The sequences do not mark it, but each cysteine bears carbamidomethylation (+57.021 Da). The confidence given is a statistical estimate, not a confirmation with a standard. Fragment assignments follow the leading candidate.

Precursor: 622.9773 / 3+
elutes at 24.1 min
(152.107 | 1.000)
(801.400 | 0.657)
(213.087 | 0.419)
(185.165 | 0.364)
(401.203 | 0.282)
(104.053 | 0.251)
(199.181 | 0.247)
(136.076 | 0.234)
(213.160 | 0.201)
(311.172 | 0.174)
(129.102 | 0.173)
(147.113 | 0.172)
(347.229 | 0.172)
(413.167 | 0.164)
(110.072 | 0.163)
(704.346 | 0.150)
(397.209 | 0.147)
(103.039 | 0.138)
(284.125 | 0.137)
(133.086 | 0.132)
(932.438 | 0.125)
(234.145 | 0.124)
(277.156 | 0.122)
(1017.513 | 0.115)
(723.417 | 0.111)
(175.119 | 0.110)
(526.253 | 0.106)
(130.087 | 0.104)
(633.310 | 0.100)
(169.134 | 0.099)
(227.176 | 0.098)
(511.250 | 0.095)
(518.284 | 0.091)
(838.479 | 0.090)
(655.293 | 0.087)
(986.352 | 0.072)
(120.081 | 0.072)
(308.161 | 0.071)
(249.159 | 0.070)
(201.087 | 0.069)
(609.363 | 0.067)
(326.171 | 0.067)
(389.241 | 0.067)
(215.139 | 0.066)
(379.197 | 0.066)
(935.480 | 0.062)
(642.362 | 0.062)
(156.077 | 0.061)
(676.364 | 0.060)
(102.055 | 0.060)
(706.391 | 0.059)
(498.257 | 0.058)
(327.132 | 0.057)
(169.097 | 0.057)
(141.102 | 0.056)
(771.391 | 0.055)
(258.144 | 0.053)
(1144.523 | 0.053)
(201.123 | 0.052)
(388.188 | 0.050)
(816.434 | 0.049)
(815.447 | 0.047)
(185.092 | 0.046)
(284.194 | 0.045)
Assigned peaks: 147.113 y1 +K, 389.241 y3 +LE, 518.284 y4 +E, 633.310 y5 +D, 704.346 y6 +A, 801.400 y7 +P, 401.203 y7++, 932.438 y8 +M, 1144.523 y10 +PD, 213.160 b2 +LV, 284.194 b3 +A, 609.363 b5 +EK[Crotonyl], 935.480 b8 +NPD, 129.102 y1-H2O, 130.087 y1-NH3, 258.144 y2-H2O, 185.165 a2, 284.125 int(PAD), 327.132 int(NPD), 379.197 int(AEK[Crotonyl]-H2O), 397.209 int(AEK[Crotonyl]), 413.167 int(PADE), 511.250 int(AEK[Crotonyl]N), 526.253 int(PADEL), 655.293 int(PADELE), 102.055 E immonium, 104.053 M immonium
Sequences that fit:
* LVAEK[Crotonyl]NPDMPADELEK (near certain)
Elemental formula: C81H131N19O29S; Mass error: +1.1 ppm; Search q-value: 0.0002; Source protein: Arginine--tRNA ligase (argS, Q8XCH2); Position in protein: 404-419; Taxon: Escherichia coli; Observed mass: 1865.910 Da

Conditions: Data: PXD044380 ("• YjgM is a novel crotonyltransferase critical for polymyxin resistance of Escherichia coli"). Species of origin: Escherichia coli. Conditions of this sample: material: whole-cell protein; genotype: wild type; extract: crotonyl-lysine peptide enrichment. The proteins underwent trypsin digestion. Note that the data were acquired on Q Exactive with HCD fragmentation.